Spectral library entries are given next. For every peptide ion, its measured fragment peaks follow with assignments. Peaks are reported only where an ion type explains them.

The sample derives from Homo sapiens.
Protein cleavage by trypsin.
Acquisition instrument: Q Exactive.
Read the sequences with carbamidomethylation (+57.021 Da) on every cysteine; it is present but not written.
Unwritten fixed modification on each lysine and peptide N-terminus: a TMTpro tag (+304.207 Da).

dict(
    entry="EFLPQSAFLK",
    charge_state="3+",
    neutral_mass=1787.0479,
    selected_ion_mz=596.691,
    peak_list={295.142: (27, "internal-PQS-H2O"), 313.149: (7, "internal-PQS"), 434.255: (7, "b1"), 451.316: (38, "y1"), 564.402: (25, "y2"), 581.325: (19, "b2"), 666.410: (7, "a3"), 694.408: (100, "b3"), 711.471: (18, "y3"), 869.543: (9, "y5")}
)
Conf.: very high, 99%

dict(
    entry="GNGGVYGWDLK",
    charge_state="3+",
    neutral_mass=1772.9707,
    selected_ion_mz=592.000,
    peak_list={359.135: (10, "internal-GWD"), 451.320: (100, "y1"), 564.404: (56, "y2"), 590.321: (40, "b4"), 661.396: (12, "a5"), 679.430: (55, "y3"), 689.390: (89, "b5"), 852.454: (24, "b6"), 909.474: (47, "b7")}
)
Conf.: very high, 99%

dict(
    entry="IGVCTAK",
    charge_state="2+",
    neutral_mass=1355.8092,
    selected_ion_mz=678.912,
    peak_list={305.216: (35, "cleaved tag"), 390.304: (24, "a1"), 418.298: (53, "b1"), 451.322: (33, "y1"), 475.319: (20, "b2"), 522.356: (21, "y2"), 574.385: (24, "b3"), 623.405: (20, "y3"), 783.432: (37, "y4"), 835.464: (26, "b5"), 906.504: (24, "b6"), 939.523: (100, "y6")}
)
Conf.: very high, 99%

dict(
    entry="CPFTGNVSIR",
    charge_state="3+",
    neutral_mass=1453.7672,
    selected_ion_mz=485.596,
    peak_list={346.177: (3, "internal-PFT"), 375.234: (11, "y3"), 437.249: (6, "a1"), 465.244: (100, "b1"), 474.301: (8, "y4"), 628.339: (3, "y6-NH3"), 645.366: (40, "y6"), 709.365: (6, "b3"), 728.399: (6, "y7-H2O"), 746.414: (53, "y7")}
)
Conf.: very high, 99%

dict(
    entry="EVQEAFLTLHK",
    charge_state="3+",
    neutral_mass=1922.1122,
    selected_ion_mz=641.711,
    peak_list={305.214: (9, "cleaved tag"), 344.196: (12, "internal-FLT-H2O"), 362.206: (3, "internal-FLT"), 434.255: (11, "b1"), 533.318: (16, "b2"), 588.378: (100, "y2"), 661.381: (20, "b3"), 701.461: (26, "y3"), 790.425: (35, "b4"), 802.508: (37, "y4"), 861.461: (100, "b5"), 915.594: (10, "y5"), 1008.528: (45, "b6"), 1121.615: (20, "b7"), 1204.652: (12, "b8-H2O")}
)
Conf.: very high, 99%